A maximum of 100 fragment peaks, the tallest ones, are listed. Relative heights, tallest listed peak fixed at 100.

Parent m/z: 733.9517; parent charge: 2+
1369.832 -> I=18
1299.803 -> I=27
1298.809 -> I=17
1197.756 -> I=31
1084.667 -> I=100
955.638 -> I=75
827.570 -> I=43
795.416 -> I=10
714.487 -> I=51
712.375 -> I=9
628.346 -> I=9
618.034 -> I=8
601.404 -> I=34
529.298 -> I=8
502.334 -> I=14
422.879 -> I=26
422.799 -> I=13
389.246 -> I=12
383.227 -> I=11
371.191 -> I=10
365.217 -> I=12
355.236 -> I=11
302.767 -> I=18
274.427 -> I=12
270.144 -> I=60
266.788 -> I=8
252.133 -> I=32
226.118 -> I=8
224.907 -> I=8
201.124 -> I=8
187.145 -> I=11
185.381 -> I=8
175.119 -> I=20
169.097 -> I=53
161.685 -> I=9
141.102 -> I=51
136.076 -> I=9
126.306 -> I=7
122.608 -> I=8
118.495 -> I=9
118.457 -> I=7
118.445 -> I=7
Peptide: PATLEQLIVLLTR, probability 99%
PTMs: none
Formula: C67H119N17O19
Explained intensity: 75%
Bond coverage: 11 of 12
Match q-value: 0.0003
Measured neutral mass: 1465.889 Da
Residues whose order the peaks leave open: L11-T12
Interpreted peaks: 141.102 a2; 169.097 b2; 175.119 y1; 252.133 b3-H2O; 270.144 b3; 355.236 a4; 365.217 b4-H2O; 371.191 internal LEQ; 383.227 b4; 389.246 y3; 502.334 y4; 601.404 y5; 714.487 y6; 827.570 y7; 955.638 y8; 1084.667 y9; 1197.756 y10; 1298.809 y11; 1299.803 y11 13C; 1369.832 y12

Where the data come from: The sample material stems from Drosophila melanogaster. The sample: material: flight muscle. Cleaved with trypsin. Fragment spectra were generated by HCD and measured on Q Exactive HF.